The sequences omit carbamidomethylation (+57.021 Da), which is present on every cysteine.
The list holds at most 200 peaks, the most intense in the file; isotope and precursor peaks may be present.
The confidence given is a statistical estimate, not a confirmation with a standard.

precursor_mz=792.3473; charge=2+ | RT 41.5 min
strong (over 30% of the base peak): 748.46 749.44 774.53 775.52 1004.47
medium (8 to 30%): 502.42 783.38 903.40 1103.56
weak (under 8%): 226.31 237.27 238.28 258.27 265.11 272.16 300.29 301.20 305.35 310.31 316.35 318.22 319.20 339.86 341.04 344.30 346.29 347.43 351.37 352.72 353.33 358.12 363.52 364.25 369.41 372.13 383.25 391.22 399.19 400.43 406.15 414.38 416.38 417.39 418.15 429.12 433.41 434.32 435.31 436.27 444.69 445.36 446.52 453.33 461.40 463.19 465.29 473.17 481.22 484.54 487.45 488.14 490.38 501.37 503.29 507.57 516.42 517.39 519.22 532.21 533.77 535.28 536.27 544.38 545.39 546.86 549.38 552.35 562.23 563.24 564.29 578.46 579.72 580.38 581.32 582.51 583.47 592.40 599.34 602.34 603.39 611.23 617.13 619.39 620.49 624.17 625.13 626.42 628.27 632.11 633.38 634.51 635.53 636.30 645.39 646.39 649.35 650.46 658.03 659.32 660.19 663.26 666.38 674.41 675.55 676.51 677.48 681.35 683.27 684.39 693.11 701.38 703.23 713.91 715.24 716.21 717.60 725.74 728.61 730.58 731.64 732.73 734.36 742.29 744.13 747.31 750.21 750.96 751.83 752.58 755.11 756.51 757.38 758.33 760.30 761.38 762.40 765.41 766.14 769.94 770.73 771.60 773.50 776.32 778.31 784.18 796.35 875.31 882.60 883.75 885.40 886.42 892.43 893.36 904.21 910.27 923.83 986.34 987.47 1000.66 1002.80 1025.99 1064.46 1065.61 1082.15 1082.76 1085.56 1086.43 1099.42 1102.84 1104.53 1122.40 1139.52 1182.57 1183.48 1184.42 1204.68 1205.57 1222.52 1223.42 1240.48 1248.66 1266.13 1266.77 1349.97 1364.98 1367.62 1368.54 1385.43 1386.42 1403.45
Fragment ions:
* 344.30 = y2
* 463.19 = b4-H2O
* 502.42 = y4
* 503.29 = y4 13C
* 562.23 = b5-H2O
* 563.24 = b5-H2O 13C
* 580.38 = b5
* 581.32 = b5 13C
* 663.26 = b6-H2O
* 674.41 = y6
* 681.35 = b6
* 684.39 = y12 2+
* 783.38 = precursor-H2O 2+
* 903.40 = y8
* 904.21 = y8 13C
* 986.34 = y9-H2O
* 987.47 = y9-NH3
* 1004.47 = y9
* 1103.56 = y10
* 1104.53 = y10 13C
Possible peptides:
1. TDTYVTDNGDGTYR[Label:13C(6)] - 99%
Calculated monoisotopic mass: 1582.6843 Da | Error: -2.7 ppm | Bonds covered: 7 of 13 | Protein: Filamin-C (Flnc, Q8VHX6) | Location: 1301-1314 | Stretches of unproven order: T1-D2, T3-Y4, D7-N8, G9-D10, G11-T12, Y13-R14

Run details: The sample material stems from Mus musculus. The sample: strain: TtT/GF; material: cultured cells; silac mix: vehicle (light) and TGFβ (heavy); fraction: fraction 1. Enzymatic digestion was performed using trypsin. What were the spectra measured on? LTQ Orbitrap. Fragment m/z values are accurate only to about 0.5.